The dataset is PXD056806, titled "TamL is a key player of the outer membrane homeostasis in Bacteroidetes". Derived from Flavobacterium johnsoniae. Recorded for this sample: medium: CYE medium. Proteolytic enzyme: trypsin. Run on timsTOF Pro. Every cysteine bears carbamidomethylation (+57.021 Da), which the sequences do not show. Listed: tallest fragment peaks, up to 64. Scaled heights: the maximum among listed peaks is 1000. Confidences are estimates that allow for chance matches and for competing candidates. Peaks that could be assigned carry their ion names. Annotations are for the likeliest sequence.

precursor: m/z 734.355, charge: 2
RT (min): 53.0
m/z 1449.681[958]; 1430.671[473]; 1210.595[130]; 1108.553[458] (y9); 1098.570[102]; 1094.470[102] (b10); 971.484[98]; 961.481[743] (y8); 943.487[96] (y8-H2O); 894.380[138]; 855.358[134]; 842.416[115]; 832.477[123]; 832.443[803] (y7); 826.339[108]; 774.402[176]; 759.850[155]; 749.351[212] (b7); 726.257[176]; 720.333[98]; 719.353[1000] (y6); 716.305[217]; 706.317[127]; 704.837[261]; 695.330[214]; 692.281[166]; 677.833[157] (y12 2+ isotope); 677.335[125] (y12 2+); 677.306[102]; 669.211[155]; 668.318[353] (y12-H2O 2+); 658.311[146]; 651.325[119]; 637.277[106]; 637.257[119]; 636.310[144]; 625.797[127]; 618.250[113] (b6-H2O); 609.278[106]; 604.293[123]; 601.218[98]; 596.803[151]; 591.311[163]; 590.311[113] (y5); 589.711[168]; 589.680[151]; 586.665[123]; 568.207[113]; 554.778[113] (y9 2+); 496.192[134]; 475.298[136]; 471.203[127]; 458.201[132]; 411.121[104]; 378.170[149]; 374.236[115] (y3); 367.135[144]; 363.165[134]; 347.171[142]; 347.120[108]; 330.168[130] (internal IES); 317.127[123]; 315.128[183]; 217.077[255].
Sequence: NSGTFEIESELNK, 99%
Modified residues: none; Elemental formula: C62H98N16O25; Protein: histidine kinase (SAMN05444388_101500, A0A1M5GP24); Organism: Flavobacterium johnsoniae